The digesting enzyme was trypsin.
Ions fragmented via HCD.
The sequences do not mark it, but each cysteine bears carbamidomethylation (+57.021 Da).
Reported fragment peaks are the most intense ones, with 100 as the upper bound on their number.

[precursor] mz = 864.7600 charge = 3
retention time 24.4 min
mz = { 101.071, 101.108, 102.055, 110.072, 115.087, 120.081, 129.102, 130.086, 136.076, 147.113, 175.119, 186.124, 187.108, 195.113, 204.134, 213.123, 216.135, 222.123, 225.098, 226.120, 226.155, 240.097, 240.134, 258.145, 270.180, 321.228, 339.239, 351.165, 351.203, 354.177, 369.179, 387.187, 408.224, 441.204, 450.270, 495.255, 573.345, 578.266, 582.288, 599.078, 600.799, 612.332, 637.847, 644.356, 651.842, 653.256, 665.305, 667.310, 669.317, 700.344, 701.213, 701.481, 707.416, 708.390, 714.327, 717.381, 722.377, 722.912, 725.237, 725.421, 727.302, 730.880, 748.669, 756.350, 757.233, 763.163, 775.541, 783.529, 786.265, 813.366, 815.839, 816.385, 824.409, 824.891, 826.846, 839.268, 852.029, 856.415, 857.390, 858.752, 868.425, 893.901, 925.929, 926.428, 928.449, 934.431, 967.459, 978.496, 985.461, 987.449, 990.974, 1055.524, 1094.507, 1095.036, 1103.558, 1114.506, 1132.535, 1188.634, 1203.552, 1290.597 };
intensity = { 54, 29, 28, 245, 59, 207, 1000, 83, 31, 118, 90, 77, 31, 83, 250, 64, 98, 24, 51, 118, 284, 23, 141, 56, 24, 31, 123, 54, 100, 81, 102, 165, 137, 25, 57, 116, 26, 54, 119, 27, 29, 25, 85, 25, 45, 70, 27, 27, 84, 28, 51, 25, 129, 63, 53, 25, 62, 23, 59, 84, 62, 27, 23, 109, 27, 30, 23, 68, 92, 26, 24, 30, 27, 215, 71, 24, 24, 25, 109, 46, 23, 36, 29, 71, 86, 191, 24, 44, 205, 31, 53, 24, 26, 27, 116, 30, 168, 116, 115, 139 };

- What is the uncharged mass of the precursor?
  Applying (m/z − 1.00728) × 3 yields 2591.258 Da.

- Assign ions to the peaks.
  y1 +K (147.113); y2 +G (204.134); y3 +F (351.203); y4 +G (408.224); y5 +S (495.255); y6 +S (582.288); y7 +S (669.317); y8 +S (756.350); y9 +T (857.390); y10 +A (928.449); y11 +G (985.461); y12 +F (1132.535); y13 +A (1203.552); y14 +S (1290.597); y15++ +H (714.327); y19++ (934.431); y20++ +L (990.974); y22++ +PK (1103.558); b2 +KE (258.145); b3 +E (387.187); b5 +PK (612.332); b6 +L (725.421); b11++ (651.842); b13++ +SA (730.880); y1-H2O (129.102); y1-NH3 (130.086); y2-H2O (186.124); y2-NH3 (187.108); y11-H2O (967.459); y12-H2O (1114.506); y17-NH3++ (813.366); y19-NH3++ (925.929); y22-NH3++ (1095.036); b2-H2O (240.134); b3-H2O (369.179); b6-H2O (707.416); b6-NH3 (708.390); b15-NH3++ (824.409); a1 (101.108); precursor-H2O+++ (858.752); SH internal (225.098); PQ internal (226.120); PK internal (226.155); PKL internal (339.239); PQQ internal (354.177); PQQSH internal (578.266); PQQSHS internal (665.305); immonium Q (101.071); immonium E (102.055); immonium H (110.072); immonium F (120.081)

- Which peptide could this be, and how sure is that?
  KEEPKLPQQSHSAFGATSSSSGFGK
Match confidence: confident
Close rivals: none found